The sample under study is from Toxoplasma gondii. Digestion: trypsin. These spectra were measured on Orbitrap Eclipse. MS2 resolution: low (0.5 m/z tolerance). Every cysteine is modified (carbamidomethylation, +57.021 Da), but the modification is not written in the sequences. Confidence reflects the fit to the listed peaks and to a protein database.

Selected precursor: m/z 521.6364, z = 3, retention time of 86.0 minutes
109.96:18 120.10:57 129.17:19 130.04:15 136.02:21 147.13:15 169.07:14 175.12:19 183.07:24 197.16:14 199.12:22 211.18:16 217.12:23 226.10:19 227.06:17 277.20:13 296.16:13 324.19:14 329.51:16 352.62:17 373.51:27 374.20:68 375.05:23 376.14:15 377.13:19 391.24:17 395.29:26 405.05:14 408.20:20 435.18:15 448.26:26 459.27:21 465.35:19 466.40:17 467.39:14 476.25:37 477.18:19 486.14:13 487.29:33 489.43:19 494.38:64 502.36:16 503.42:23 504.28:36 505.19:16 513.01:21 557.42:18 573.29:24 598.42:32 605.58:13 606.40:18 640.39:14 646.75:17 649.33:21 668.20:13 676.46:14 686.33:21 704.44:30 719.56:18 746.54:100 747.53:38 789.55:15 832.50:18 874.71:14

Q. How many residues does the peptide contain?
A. Residue count: 13.

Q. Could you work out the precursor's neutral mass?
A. 1561.887 Da, obtained as 3 × (m/z − 1.00728).

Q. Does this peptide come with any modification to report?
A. No reportable modification.

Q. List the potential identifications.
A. EQHVPLLPFEILK
Chance of being right: 99%

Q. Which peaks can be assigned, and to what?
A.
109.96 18 unassigned
120.10 57 Imm-F
129.17 19 y1-H2O
130.04 15 unassigned
136.02 21 unassigned
147.13 15 y1
169.07 14 unassigned
175.12 19 unassigned
183.07 24 unassigned
197.16 14 unassigned
199.12 22 unassigned
211.18 16 unassigned
217.12 23 unassigned
226.10 19 unassigned
227.06 17 unassigned
277.20 13 unassigned
296.16 13 unassigned
324.19 14 unassigned
329.51 16 unassigned
352.62 17 unassigned
373.51 27 unassigned
374.20 68 y6²⁺
375.05 23 unassigned
376.14 15 unassigned
377.13 19 unassigned
391.24 17 unassigned
395.29 26 b3
405.05 14 unassigned
408.20 20 unassigned
435.18 15 unassigned
448.26 26 unassigned
459.27 21 unassigned
465.35 19 unassigned
466.40 17 unassigned
467.39 14 unassigned
476.25 37 b4-H2O
477.18 19 unassigned
486.14 13 unassigned
487.29 33 y8²⁺
489.43 19 unassigned
494.38 64 b4
502.36 16 y4
503.42 23 unassigned
504.28 36 unassigned
505.19 16 unassigned
513.01 21 unassigned
557.42 18 unassigned
573.29 24 unassigned
598.42 32 unassigned
605.58 13 unassigned
606.40 18 unassigned
640.39 14 unassigned
646.75 17 unassigned
649.33 21 unassigned
668.20 13 unassigned
676.46 14 unassigned
686.33 21 unassigned
704.44 30 b6
719.56 18 unassigned
746.54 100 y6
747.53 38 y6 13C
789.55 15 unassigned
832.50 18 unassigned
874.71 14 unassigned